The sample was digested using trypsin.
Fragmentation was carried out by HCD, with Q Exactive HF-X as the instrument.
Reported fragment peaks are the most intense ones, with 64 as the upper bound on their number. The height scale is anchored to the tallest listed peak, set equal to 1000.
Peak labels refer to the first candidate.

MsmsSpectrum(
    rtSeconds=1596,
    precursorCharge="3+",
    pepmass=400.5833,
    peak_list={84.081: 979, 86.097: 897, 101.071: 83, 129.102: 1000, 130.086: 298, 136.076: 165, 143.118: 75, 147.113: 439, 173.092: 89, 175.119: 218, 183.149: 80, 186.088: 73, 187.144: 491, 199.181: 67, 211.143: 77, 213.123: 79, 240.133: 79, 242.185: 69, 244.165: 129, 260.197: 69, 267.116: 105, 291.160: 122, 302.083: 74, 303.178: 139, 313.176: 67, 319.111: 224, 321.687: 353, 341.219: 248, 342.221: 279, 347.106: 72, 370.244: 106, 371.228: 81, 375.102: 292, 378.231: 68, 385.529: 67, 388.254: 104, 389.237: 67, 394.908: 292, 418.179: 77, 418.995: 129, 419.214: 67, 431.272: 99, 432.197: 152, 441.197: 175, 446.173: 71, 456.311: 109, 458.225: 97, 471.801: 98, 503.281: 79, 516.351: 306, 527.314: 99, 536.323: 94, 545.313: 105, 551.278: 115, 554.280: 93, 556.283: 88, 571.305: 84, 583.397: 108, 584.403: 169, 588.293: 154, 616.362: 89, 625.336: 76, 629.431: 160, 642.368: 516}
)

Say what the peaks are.
  147.113 y1
  260.197 y2
  388.254 y3
  516.351 y4
  629.431 y5
  471.801 y8++
  536.323 y9++
  458.225 b4
  571.305 b5
  527.314 b9++
  129.102 y1-H2O
  130.086 y1-NH3
  242.185 y2-H2O
  370.244 y3-H2O
  371.228 y3-NH3
  240.133 b2-H2O
  441.197 b4-NH3
  554.280 b5-NH3
  394.908 precursor-NH3+++
  84.081 immonium K-NH3
  86.097 immonium L/I
  101.071 immonium Q

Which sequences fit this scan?
KEAEIIKQLK (prob. 99%)

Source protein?
E3 ubiquitin-protein ligase BRE1A (Rnf20, Q5DTM8), residues 619 to 628.

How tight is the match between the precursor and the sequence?
With a calculated m/z of 400.5835, the error comes to -0.4 ppm.